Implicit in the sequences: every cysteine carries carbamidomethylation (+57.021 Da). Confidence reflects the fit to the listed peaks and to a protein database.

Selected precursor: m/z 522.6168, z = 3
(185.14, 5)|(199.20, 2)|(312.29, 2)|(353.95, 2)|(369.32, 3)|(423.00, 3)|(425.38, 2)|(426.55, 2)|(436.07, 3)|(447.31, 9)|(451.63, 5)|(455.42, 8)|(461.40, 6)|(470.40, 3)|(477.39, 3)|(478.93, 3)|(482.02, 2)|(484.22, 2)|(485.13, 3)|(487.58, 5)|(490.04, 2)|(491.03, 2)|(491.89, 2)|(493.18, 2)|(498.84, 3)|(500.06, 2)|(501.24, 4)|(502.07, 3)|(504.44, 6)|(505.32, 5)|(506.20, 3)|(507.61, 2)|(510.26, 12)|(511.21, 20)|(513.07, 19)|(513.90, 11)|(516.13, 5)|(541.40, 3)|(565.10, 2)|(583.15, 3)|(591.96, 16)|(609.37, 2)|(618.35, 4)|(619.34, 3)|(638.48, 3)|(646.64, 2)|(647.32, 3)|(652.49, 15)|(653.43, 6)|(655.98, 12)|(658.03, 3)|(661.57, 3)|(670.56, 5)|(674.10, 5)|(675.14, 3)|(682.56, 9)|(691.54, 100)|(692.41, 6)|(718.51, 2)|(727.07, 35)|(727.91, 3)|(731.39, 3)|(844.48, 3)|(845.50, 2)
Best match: IAAQTQEIQALHSR, 0.99
Modified residues: none | Elemental formula: C66H112N22O22 | Error: -2.3 ppm | Backbone bonds with an ion: 4 of 13 | Neutral mass: 1564.829 Da | Residues whose order the peaks leave open: T5-R14
Annotation: 591.96 y10++ | 655.98 y11++ | 691.54 y12++ | 727.07 y13++ | 185.14 b2 | 682.56 y12-H2O++

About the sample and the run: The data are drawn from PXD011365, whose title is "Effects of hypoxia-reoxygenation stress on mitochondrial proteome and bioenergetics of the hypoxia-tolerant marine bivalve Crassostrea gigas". Species: Magallana gigas. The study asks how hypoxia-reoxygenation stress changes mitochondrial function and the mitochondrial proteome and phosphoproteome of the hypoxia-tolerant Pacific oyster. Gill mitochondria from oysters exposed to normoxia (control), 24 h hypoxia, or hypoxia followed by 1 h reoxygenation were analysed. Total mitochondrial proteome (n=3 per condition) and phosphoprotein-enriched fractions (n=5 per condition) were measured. Experimental condition: material: gill mitochondria; extract: phosphoprotein-enriched mitochondrial proteins. The digest was prepared with trypsin. Low-resolution MS/MS; allow 0.5 m/z on fragment masses.